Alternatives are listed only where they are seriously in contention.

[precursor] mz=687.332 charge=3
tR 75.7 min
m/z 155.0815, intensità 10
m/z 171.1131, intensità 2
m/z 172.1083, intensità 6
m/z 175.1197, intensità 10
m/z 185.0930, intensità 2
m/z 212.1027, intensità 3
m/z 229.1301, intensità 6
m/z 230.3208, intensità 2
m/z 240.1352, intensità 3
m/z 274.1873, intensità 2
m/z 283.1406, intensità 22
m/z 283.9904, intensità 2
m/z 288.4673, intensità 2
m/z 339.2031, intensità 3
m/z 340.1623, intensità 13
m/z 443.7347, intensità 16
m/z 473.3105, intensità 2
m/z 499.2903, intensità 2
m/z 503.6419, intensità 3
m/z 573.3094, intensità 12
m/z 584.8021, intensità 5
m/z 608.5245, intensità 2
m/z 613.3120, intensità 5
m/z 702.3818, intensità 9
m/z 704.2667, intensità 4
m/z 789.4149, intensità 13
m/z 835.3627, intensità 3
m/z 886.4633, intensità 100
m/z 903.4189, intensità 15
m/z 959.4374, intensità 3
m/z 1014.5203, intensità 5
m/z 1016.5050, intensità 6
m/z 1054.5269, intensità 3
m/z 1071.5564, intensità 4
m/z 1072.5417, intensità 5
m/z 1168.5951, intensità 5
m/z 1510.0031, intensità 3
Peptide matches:
1. TTC[Carbamidomethyl]SSGGALGPGQPSEGLLDR	0.90
Molecular formula: C83H138N26O33S
Calculated mass: 2058.9640 Da
Explained intensity: 76%
Bonds covered: 8 of 20
Ions assigned: 175.12 y1, 702.38 y6, 789.41 y7, 886.46 y8, 443.73 y8²⁺, 1014.52 y9, 1071.56 y10, 1168.60 y11, 584.80 y11²⁺, 613.31 y12²⁺, 835.36 b9, 499.29 y4-NH3, 1054.53 y10-NH3, 185.09 b2-H2O, 704.27 b8-H2O, 155.08 internal-GP, 171.11 internal-LG, 212.10 internal-GPG, 283.14 internal-PGQ, 339.20 internal-ALGP, 340.16 internal-GPGQ

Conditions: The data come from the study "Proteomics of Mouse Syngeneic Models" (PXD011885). The analysed material came from Mus musculus. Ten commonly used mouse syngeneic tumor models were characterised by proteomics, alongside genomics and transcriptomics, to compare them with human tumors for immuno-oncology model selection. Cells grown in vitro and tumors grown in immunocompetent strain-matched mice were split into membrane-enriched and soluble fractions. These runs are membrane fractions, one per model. Conditions of this sample: strain: F9; tumor type: teratocarcinoma; extract: membrane-enriched fraction. The peptides come from proteins digested with trypsin. Instrument: Q Exactive, HCD.